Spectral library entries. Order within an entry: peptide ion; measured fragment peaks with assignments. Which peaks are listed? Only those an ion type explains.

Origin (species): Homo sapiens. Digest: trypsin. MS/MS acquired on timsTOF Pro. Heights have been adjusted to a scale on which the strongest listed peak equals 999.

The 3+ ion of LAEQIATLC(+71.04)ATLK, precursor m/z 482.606
260.197 = 114 "y2"
314.173 = 115 "b3"
329.126 = 159 "internal C(+71.04)AT-H2O"
329.147 = 243 "internal AEQ"
347.141 = 61 "internal C(+71.04)AT"
361.246 = 144 "y3"
414.236 = 90 "a4"
424.219 = 117 "b4-H2O"
432.284 = 282 "y4"
442.231 = 339 "b4"
460.225 = 89 "internal ATLC(+71.04)"
527.317 = 153 "a5"
537.309 = 76 "b5-H2O"
555.315 = 117 "b5"
606.329 = 999 "y5"
709.386 = 88 "b7-H2O"
719.411 = 419 "y6"
727.388 = 131 "b7"
802.448 = 135 "y7-H2O"
820.457 = 597 "y7"
873.482 = 167 "y8-H2O"
891.496 = 191 "y8"
986.572 = 206 "y9-H2O"
Certainty: very strong, 99%